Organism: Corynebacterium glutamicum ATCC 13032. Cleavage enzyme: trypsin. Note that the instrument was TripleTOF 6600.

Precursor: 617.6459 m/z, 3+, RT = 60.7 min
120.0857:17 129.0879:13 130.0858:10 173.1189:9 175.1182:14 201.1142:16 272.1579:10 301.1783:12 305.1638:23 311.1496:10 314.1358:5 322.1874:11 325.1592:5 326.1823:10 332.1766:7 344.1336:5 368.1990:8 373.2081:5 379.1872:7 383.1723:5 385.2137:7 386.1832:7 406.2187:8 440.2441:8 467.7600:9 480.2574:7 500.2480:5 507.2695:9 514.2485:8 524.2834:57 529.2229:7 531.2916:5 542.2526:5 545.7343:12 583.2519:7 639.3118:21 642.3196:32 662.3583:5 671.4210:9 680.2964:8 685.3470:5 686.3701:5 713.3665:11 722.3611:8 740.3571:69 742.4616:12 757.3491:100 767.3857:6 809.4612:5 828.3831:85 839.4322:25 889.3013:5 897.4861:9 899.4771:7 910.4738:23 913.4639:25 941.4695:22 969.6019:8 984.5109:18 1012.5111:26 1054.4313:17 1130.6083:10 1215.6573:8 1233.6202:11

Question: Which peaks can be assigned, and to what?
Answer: 175.1182: y1 +R, 322.1874: y2 +F, 524.2834: y4 +TT, 639.3118: y5 +D, 740.3571: y6 +T, 839.4322: y7 +V, 910.4738: y8 +A, 385.2137: b3 +DLR, 642.3196: b5 +EQ, 757.3491: b6 +D, 828.3831: b7 +A, 941.4695: b8 +L, 1012.5111: b9 +A, 305.1638: y2-NH3, 311.1496: y5-H2O^2, 368.1990: b3-NH3, 984.5109: a9

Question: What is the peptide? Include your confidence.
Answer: DLREQDALAVTDTTFR
Conf.: confident

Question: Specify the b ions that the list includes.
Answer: b3, b5, b6, b7, b8 and b9.

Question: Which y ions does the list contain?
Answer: y1, y2, y4, y5, y6, y7 and y8.